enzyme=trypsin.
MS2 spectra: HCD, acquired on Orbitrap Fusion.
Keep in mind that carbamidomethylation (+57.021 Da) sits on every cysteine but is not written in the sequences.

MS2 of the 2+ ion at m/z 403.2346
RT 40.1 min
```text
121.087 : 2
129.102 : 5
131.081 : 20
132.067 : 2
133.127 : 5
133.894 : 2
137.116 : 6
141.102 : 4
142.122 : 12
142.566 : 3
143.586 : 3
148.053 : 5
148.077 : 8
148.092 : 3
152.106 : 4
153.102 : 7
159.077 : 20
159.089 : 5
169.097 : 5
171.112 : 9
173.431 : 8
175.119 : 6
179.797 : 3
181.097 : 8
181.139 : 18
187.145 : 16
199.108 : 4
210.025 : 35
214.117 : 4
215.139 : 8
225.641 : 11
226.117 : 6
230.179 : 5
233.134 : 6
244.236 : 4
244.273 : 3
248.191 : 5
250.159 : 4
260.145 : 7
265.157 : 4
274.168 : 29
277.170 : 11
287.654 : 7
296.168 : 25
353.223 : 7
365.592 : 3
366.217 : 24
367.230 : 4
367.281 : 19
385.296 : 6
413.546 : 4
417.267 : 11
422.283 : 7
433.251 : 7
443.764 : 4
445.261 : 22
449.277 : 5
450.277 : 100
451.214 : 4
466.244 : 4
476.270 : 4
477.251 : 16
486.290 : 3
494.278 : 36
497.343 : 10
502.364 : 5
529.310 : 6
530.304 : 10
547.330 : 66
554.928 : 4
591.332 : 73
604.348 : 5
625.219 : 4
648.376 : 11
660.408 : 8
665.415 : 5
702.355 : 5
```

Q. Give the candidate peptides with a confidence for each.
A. LTPQGQR[Label:13C(6)] (prob. 0.95)

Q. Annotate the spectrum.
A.
181.139  y1
366.217  y3
494.278  y4
591.332  y5
296.168  y5++
215.139  b2
476.270  y4-H2O
477.251  y4-NH3
287.654  y5-NH3++
187.145  a2

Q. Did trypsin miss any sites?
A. No site was missed.